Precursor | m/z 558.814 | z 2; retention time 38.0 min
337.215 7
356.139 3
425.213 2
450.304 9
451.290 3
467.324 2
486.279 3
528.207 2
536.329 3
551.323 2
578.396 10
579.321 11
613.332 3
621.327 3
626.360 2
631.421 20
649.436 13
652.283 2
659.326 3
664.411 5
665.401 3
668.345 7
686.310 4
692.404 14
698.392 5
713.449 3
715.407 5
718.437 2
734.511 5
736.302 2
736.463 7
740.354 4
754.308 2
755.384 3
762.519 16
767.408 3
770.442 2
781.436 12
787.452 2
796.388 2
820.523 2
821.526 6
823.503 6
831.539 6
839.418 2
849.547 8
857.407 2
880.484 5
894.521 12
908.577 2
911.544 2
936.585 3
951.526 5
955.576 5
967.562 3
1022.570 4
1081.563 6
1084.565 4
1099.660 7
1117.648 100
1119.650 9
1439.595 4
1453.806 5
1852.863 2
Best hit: HVITGALKMF
Estimated confidence: 0.90
Alternatives: nothing close
Formula: C52H85N13O12S; Theoretical neutral mass: 1115.6161 Da; Neutral mass: 1115.613 Da
Explained peaks: y3 (425.21), a6 (551.32), b6 (579.32), a7 (664.41), b7 (692.40), y7 (767.41), b8 (820.52), y8 (880.48), b9 (951.53)

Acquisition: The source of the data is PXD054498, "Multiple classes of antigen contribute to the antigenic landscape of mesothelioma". The analysed material came from Homo sapiens. Experimental condition: material: pleural effusion cells; clinical group: epithelioid malignant pleural mesothelioma; extract: HLA class I peptides (W6/32 immunoprecipitation). Note that the peptides were measured with no protease digestion. Spectrometer: Bruker Daltonics timsTOF series.